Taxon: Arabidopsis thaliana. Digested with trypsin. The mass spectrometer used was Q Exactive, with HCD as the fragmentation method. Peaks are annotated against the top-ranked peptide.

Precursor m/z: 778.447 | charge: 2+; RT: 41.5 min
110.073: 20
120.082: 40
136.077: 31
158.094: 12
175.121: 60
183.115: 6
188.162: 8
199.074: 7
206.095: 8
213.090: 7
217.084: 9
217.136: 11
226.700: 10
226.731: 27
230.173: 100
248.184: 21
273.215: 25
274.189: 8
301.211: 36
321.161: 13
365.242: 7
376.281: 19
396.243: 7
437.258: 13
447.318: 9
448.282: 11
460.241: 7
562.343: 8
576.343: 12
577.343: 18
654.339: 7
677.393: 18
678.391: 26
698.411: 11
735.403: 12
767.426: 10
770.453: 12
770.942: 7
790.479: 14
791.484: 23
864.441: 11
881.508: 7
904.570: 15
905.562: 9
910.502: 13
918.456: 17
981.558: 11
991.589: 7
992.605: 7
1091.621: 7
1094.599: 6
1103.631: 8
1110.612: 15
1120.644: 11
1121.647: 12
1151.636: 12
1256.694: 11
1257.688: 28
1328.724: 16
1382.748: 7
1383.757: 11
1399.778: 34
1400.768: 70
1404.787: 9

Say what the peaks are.
| m/z | ion |
|---|---|
| 175.121 | y1 |
| 437.258 | y3 |
| 301.211 | b1 |
| 448.282 | b2 |
| 576.343 | b3 |
| 677.393 | b4 |
| 790.479 | b5 |
| 158.094 | y1-17 |
| 321.161 | y2-17 |
| 273.215 | a1 |
| 120.082 | Imm-F |
| 136.077 | Imm-Y |
| 230.173 | cleaved tag |

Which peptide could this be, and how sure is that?
(tmt)-AFQTILSEVYR
Probability: 0.99

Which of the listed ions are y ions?
y1 and y3.